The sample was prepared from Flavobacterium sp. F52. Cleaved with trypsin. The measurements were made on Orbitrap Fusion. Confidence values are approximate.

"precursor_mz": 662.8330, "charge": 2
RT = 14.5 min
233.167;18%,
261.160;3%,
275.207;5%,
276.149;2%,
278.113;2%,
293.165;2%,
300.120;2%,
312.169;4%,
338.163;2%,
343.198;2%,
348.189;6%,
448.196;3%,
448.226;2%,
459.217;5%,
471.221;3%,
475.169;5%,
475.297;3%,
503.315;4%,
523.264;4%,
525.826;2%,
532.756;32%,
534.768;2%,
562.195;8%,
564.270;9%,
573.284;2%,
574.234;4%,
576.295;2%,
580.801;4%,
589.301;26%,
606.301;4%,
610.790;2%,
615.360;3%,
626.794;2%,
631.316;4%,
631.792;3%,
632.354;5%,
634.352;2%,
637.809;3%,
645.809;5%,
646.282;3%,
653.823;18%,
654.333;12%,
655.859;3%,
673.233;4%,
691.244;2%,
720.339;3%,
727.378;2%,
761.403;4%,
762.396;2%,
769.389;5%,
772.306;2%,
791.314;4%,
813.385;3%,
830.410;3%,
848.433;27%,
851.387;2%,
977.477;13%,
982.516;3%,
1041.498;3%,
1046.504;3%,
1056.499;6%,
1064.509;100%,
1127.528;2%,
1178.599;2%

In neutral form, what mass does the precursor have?
1323.651 Da [(m/z − 1.00728) × 2].

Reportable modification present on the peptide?
Modifications to report: none.

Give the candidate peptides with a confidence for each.
  FISESEEEVKK: almost certain, 99%

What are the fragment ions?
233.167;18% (a2+),
261.160;3% (b2+),
275.207;5% (y2+),
276.149;2% (?),
278.113;2% (?),
293.165;2% (?),
300.120;2% (?),
312.169;4% (?),
338.163;2% (?),
343.198;2% (?),
348.189;6% (b3+),
448.196;3% (?),
448.226;2% (?),
459.217;5% (b4-H2O+),
471.221;3% (?),
475.169;5% (int. ESEE),
475.297;3% (?),
503.315;4% (y4+),
523.264;4% (?),
525.826;2% (?),
532.756;32% (y9++),
534.768;2% (?),
562.195;8% (?),
564.270;9% (b5+),
573.284;2% (?),
574.234;4% (?),
576.295;2% (?),
580.801;4% (?),
589.301;26% (y10++),
606.301;4% (?),
610.790;2% (?),
615.360;3% (?),
626.794;2% (?),
631.316;4% (?),
631.792;3% (?),
632.354;5% (y5+),
634.352;2% (?),
637.809;3% (?),
645.809;5% (?),
646.282;3% (?),
653.823;18% (precursor-H2O++),
654.333;12% (?),
655.859;3% (?),
673.233;4% (?),
691.244;2% (?),
720.339;3% (?),
727.378;2% (?),
761.403;4% (y6+),
762.396;2% (?),
769.389;5% (?),
772.306;2% (?),
791.314;4% (?),
813.385;3% (?),
830.410;3% (?),
848.433;27% (y7+),
851.387;2% (?),
977.477;13% (y8+),
982.516;3% (?),
1041.498;3% (?),
1046.504;3% (y9-H2O+),
1056.499;6% (?),
1064.509;100% (y9+),
1127.528;2% (?),
1178.599;2% (?)

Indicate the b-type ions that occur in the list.
b2, b3 and b5.

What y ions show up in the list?
y2, y4, y5, y6, y7, y8, y9 and y10.

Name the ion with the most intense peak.
The ion y9+ gives the peak at m/z 1064.509; it corresponds to the last 9 residues (SESEEEVKK), charge 1+.